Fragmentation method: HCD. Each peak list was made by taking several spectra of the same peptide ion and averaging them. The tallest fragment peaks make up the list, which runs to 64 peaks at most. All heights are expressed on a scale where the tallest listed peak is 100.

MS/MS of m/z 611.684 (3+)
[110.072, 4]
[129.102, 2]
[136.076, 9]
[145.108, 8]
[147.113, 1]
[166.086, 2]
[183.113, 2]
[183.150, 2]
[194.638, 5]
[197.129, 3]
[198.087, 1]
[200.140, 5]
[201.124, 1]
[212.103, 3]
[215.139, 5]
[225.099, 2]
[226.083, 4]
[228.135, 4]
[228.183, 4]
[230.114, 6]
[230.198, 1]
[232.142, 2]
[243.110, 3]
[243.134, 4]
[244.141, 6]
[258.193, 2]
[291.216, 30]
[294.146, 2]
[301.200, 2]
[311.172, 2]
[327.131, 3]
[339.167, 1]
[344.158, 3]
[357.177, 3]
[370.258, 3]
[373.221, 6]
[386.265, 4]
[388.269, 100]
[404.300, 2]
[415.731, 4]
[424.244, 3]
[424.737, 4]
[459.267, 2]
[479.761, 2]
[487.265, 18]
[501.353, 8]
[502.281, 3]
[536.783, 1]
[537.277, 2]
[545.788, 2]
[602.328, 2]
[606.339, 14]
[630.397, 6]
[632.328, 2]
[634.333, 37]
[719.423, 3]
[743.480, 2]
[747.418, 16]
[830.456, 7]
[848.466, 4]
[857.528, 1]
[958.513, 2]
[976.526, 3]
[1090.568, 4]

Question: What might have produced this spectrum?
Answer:
  [+144.1021]-LDNFLTQNIEIPK[+144.1021] - firm

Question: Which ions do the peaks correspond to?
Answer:
y1	291.216
y2	388.269
y2++	194.638
y3	501.353
y4	630.397
y5	743.480
y6	857.528
b1	258.193
b2	373.221
b3	487.265
b4	634.333
b5	747.418
b6	848.466
b7	976.526
b8	1090.568
y2-H2O	370.258
b6-H2O	830.456
b7-H2O	958.513
a1	230.198
a3	459.267
a4	606.339
a5	719.423
internal LT-H2O	197.129
internal NI-CO	200.140
internal TQ-H2O	212.103
internal LT	215.139
internal NI	228.135
internal TQ	230.114
internal QN	243.110
internal IE	243.134
internal NIE-H2O	339.167
internal TQN	344.158
internal NIE	357.177
intact tag	145.108